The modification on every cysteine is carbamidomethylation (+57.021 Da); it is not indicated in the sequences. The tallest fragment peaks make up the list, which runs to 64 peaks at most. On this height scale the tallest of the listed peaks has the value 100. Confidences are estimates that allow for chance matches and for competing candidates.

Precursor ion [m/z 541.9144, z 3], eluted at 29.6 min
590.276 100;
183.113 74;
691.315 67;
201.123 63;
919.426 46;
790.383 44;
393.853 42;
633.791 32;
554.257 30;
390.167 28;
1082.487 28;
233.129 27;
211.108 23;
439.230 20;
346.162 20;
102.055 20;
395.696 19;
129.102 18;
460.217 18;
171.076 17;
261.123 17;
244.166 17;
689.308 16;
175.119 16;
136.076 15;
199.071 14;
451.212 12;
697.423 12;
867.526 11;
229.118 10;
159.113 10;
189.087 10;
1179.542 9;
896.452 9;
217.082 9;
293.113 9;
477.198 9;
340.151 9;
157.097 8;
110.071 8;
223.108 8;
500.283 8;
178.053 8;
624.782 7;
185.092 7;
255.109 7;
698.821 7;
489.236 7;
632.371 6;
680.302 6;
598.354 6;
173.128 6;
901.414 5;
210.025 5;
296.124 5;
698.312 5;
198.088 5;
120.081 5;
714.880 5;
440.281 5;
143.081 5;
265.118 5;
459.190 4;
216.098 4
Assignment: EVESPYEVHDYTR
Reliability: 99%
Other contenders: n/a
Mods: none | Elemental formula: C71H102N18O26 | Calculated monoisotopic mass: 1622.7213 Da | Precursor mass error: +0.1 ppm | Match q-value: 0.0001 | From protein: GRB10-interacting GYF protein 2 (Gigyf2, Q6Y7W8) | Taxon: Mus musculus | Residues the ladder does not order: E1-V2, Y11-T12
What each peak is: 175.119 -> y1 | 439.230 -> y3 | 554.257 -> y4 | 691.315 -> y5 | 346.162 -> y5 2+ | 790.383 -> y6 | 395.696 -> y6 2+ | 919.426 -> y7 | 460.217 -> y7 2+ | 1082.487 -> y8 | 1179.542 -> y9 | 590.276 -> y9 2+ | 633.791 -> y10 2+ | 698.312 -> y11 2+ | 229.118 -> b2 | 901.414 -> y7-H2O | 451.212 -> y7-H2O 2+ | 624.782 -> y10-H2O 2+ | 689.308 -> y11-H2O 2+ | 211.108 -> b2-H2O | 340.151 -> b3-H2O | 102.055 -> a1 | 201.123 -> a2 | 157.097 -> internal-SP-CO | 185.092 -> internal-SP | 189.087 -> internal-ES-CO | 199.071 -> internal-ES-H2O | 217.082 -> internal-ES | 233.129 -> internal-PY-CO | 261.123 -> internal-PY | 265.118 -> internal-YT | 293.113 -> internal-YE | 390.167 -> internal-PYE | 477.198 -> internal-ESPY | 489.236 -> internal-PYEV | 110.071 -> imm(H) | 136.076 -> imm(Y)

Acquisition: The specimen is from Mus musculus. Sample details: material: keratinocytes; genotype: Cre-inducible TurboID-MAP3K1 transgenic. The protease used was trypsin. Measured on Orbitrap Eclipse (HCD).